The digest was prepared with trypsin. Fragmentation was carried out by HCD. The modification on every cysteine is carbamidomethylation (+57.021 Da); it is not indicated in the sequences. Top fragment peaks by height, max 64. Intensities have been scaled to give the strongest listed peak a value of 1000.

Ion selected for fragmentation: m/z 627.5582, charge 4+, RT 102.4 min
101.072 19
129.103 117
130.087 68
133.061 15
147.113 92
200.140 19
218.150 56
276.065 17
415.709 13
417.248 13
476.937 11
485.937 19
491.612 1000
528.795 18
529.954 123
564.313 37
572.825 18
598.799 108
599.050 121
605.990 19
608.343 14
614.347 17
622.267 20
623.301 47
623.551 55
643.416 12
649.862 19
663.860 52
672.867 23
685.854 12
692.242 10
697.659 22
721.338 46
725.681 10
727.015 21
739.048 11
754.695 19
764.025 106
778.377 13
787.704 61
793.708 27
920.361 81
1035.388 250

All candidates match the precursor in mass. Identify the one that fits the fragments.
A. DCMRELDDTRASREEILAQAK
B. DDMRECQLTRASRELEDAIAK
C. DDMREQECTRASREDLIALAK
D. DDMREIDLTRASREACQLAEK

Option A: DCMRELDDTRASREEILAQAK. Matched b and y ions by option: 17 for A, 4 for B, 4 for C and 3 for D.

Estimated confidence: very strong
What each peak is: immonium Q = 101.072, y1-H2O = 129.103, y1-NH3 = 130.087, y1 = 147.113, y2-H2O = 200.140, y2 = 218.150, b2 = 276.065, y4 = 417.248, y13+++ = 491.612, y14+++ = 529.954, y10-NH3++ = 564.313, y10++ = 572.825, y20++++ = 598.799, y20++++ isotope = 599.050, y16+++ = 605.990, y11++ = 608.343, b15+++ = 622.267, p-NH3++++ = 623.301, p-NH3++++ isotope = 623.551, y6 = 643.416, b17+++ = 697.659, b18+++ = 721.338, b19+++ = 764.025, b20+++ = 787.704, b7 = 920.361, b8 = 1035.388